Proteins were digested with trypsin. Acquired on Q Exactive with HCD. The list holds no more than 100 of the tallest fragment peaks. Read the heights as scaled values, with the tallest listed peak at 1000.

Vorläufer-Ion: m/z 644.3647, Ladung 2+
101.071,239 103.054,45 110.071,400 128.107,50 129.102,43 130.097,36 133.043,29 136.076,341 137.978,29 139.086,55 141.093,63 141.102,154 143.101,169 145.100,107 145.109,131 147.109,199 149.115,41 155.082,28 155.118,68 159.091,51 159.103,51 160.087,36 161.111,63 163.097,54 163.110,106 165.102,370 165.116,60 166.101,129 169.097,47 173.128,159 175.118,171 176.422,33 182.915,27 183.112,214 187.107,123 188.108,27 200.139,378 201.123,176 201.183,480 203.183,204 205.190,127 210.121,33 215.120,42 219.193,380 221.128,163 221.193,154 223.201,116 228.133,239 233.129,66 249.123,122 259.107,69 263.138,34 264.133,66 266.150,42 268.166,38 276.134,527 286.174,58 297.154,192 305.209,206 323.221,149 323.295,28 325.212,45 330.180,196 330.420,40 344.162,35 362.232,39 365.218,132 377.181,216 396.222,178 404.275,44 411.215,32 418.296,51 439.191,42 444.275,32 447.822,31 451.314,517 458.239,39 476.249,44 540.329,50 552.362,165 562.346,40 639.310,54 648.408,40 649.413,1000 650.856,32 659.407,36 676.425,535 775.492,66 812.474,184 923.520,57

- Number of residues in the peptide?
  Residue count: 8.

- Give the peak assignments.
  649.41 y3; 451.31 y1; 136.08 imm Y; 101.07 imm Q; 377.18 internal TFQ; 183.11 b2-H2O; 305.21 cleaved tag; 330.18 b3-H2O; 812.47 y4; 201.12 b2; 552.36 y2; 173.13 a2; 639.31 b5; 476.25 b4; 439.19 internal FQY; 458.24 b4-H2O

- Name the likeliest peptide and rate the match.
  VTFQYPTK(+304.21)
Assignment confidence: 98%
Competing matches: none found

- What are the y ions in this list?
  y1, y2, y3 and y4.

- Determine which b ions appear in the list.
  b2, b4 and b5.

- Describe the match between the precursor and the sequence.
  Compared with the calculated m/z (644.3661), the error amounts to -2.2 ppm.

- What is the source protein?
  ABC transporter domain-containing protein (PCOR1329_LOCUS10674, A0ABN9QCB9, Prorocentrum cordatum), residues 925 to 932; it is shared, with other genes numbering 3.